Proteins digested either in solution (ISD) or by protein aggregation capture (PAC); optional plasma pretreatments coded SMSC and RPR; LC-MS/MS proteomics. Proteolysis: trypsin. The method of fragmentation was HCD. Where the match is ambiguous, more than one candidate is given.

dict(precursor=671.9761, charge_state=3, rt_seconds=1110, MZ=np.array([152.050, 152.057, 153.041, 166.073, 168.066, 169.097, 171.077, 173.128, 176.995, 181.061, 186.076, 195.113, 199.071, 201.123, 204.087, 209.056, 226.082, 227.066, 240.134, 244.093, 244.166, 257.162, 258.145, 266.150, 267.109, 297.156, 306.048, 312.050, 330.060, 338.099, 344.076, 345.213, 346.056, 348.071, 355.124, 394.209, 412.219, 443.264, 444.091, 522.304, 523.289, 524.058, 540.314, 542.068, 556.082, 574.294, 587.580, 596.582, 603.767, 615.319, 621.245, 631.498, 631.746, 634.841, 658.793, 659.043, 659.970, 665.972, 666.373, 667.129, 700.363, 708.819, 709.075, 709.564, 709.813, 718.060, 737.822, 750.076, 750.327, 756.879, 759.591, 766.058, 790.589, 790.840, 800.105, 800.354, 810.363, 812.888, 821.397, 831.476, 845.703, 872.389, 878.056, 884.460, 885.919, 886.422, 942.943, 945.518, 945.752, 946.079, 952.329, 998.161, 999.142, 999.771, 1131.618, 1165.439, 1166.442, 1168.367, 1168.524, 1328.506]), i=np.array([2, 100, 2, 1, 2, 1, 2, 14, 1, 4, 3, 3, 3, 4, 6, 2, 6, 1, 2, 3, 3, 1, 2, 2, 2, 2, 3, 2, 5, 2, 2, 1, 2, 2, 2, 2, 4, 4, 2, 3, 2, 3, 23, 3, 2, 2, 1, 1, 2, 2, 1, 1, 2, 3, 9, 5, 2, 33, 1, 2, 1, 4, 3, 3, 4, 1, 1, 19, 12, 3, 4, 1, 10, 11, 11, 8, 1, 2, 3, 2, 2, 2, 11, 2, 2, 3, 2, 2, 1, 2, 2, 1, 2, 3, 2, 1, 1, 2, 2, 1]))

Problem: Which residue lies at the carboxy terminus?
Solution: K, that is, lysine.

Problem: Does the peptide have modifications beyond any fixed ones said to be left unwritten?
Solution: No, none.

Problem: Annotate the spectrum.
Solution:
y4 443.264
y5 +P 540.314
y7 +YK 831.476
y8 +N 945.518
y10 +SV 1131.618
y11 2+ +H 634.841
y13 2+ +DE 756.879
y14 2+ +E 821.397
y15 2+ +E 885.919
y16 2+ +N 942.943
b2 +EN 244.093
y2-H2O 257.162
y2-NH3 258.145
y5-NH3 523.289
y14-NH3 2+ 812.888
b2-H2O 226.082
b2-NH3 227.066
b3-H2O 355.124
b8-H2O 952.329
b10-H2O 1165.439
b10-NH3 1166.442
b11-H2O 1328.506
prec-H2O 3+ 665.972
PPA internal 266.150
PAQ internal 297.156
PPAQ internal 394.209
y15 2+ M+1 886.422

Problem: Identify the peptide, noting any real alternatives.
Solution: ENEEDEHSVNYKPPAQK - 99%

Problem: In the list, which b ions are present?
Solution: b2.

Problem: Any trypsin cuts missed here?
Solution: Missed sites: 0.